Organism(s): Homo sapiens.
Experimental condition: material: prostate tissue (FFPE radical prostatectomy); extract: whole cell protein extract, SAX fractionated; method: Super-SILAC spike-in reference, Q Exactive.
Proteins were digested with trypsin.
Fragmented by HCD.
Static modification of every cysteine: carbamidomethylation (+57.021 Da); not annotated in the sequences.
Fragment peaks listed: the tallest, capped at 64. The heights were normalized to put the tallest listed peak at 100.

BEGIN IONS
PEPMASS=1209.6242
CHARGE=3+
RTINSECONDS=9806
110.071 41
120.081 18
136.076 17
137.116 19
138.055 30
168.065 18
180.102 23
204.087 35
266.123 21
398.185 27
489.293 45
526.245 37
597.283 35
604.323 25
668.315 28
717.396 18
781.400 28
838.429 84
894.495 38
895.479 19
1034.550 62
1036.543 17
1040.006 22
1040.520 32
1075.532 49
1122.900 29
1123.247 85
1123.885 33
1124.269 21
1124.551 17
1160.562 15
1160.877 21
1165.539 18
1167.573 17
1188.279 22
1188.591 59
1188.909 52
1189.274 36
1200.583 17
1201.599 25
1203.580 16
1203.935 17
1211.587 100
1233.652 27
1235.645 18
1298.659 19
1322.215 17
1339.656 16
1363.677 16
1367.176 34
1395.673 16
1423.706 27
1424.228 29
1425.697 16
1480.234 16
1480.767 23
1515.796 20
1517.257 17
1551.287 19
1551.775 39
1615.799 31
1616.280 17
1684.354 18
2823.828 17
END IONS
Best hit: LM(+15.99)HQAALLGGLIQDAPNYGWEVAQPVPHDWRK 90%
Modifications: oxidation on M2
Protein's organism: Homo sapiens
Measured neutral mass: 3625.851 Da
Annotation: 110.071 imm(H), 136.076 imm(Y), 266.123 int HQ, 398.185 b3, 489.293 y3, 526.245 b4, 597.283 b5, 604.323 y4, 668.315 b6, 781.400 b7, 838.429 y6, 894.495 b8, 1034.550 y8, 1040.006 y17++, 1075.532 y18++, 1122.900 y30+++, 1124.551 y19-NH3++, 1188.279 prec-CH4SO+++, 1188.591 b22-H2O++, 1203.935 prec-NH3+++, 1233.652 y10, 1367.176 y24++, 1423.706 y25++, 1515.796 y27++, 1551.287 y28++